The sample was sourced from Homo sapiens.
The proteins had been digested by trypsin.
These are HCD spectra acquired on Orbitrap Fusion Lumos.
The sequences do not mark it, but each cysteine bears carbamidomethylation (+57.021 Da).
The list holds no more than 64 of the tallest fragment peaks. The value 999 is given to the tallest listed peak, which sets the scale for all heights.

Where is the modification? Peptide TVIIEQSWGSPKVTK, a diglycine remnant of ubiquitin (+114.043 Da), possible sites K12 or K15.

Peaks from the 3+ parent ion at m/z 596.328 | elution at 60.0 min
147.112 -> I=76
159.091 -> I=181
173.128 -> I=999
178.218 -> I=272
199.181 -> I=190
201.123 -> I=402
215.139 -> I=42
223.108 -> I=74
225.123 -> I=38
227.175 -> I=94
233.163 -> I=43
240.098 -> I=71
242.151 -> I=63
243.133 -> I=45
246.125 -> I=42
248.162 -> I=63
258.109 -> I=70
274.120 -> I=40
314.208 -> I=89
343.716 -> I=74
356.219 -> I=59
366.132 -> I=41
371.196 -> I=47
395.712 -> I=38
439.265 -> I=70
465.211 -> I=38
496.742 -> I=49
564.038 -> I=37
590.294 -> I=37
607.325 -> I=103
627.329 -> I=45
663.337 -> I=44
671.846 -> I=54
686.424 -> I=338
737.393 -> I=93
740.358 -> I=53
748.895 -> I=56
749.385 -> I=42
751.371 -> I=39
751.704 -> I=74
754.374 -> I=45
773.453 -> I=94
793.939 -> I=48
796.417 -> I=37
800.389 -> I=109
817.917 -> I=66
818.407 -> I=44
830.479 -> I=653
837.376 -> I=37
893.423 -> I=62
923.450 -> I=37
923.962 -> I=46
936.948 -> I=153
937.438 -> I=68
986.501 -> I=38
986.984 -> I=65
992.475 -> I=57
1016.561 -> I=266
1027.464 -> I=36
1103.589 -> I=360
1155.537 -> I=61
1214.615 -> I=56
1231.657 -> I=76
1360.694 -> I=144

Looking at y1 at 147.112 and y2 at 248.162, the match is with K12, not with K15. The modification is placed on K12, which gives TVIIEQSWGSPK(+114.04)VTK.

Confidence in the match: 0.98
Explained peaks: y1 = 147.112 | y2 = 248.162 | y5 = 686.424 | y5²⁺ = 343.716 | y6 = 773.453 | y7 = 830.479 | y8 = 1016.561 | y9 = 1103.589 | y10 = 1231.657 | y11 = 1360.694 | y12²⁺ = 737.393 | y13²⁺ = 793.939 | b2 = 201.123 | b3 = 314.208 | y10-NH3 = 1214.615 | y10-H2O²⁺ = 607.325 | y11-H2O²⁺ = 671.846 | a2 = 173.128 | internal II-CO = 199.181 | internal IE-CO = 215.139 | internal IE-H2O = 225.123 | internal II = 227.175 | internal EQ-H2O = 240.098 | internal IE = 243.133 | internal SW-CO = 246.125 | internal EQ = 258.109 | internal SW = 274.120 | internal IIE = 356.219 | internal IEQ = 371.196 | immonium W = 159.091